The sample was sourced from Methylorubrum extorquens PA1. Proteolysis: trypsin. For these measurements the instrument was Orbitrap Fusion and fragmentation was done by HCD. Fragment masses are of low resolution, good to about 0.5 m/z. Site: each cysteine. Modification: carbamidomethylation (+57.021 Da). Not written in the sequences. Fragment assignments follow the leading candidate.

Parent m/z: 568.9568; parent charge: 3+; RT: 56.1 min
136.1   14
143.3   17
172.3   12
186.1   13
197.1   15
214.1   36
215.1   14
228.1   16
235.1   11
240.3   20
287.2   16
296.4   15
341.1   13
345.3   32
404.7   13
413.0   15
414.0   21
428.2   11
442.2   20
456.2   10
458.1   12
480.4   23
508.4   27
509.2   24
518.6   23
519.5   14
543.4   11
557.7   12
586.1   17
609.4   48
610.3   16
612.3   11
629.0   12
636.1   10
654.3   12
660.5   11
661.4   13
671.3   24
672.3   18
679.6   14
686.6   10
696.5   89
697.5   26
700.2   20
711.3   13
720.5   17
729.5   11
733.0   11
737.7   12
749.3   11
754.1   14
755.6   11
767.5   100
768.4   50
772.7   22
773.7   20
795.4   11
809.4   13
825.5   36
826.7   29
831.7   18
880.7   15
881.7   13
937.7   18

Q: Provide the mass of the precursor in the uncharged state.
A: The neutral mass is 1703.849 Da, from (m/z − 1.00728) × 3.

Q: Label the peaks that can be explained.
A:
* 136.1 = Y immonium
* 197.1 = b2-NH3
* 214.1 = b2
* 345.3 = y3
* 508.4 = y4
* 609.4 = y5
* 610.3 = y5 M+1
* 654.3 = b6-NH3
* 671.3 = b6
* 696.5 = y6
* 697.5 = y6 M+1
* 767.5 = y7
* 825.5 = b8
* 880.7 = y8

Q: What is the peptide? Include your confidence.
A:
* VNVDENPGIASTYGIR (99%)

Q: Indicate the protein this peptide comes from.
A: Thioredoxin (trxA, A0A1S1P312), residues 57 to 72.

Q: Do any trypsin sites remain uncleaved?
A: Missed sites: 0.